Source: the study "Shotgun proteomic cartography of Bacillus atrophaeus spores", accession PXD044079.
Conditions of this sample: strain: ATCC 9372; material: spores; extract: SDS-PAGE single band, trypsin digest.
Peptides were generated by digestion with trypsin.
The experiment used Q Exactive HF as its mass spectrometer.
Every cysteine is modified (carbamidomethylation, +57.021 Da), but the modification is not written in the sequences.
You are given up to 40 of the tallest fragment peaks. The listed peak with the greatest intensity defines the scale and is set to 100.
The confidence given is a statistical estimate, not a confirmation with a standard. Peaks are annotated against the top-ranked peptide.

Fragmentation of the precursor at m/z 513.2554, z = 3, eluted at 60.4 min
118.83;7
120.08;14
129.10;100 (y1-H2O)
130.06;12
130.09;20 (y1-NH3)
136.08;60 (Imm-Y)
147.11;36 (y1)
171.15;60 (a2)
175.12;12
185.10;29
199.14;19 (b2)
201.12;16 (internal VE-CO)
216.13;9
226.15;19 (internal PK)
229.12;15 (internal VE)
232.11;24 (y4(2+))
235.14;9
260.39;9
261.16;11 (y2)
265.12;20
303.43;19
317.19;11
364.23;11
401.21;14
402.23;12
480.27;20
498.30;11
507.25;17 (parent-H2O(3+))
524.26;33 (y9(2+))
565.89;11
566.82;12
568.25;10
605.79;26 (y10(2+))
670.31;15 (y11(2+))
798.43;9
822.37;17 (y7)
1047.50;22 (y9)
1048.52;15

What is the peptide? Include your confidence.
{"VVEYPKDMLDSNK": "very high"}

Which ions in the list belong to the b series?
b2.

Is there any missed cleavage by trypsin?
Number missed: 1, directly after K6.

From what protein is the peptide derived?
GerKC1 (BATR1942_15855, A0ABM5M1Q6), residues 290 to 302.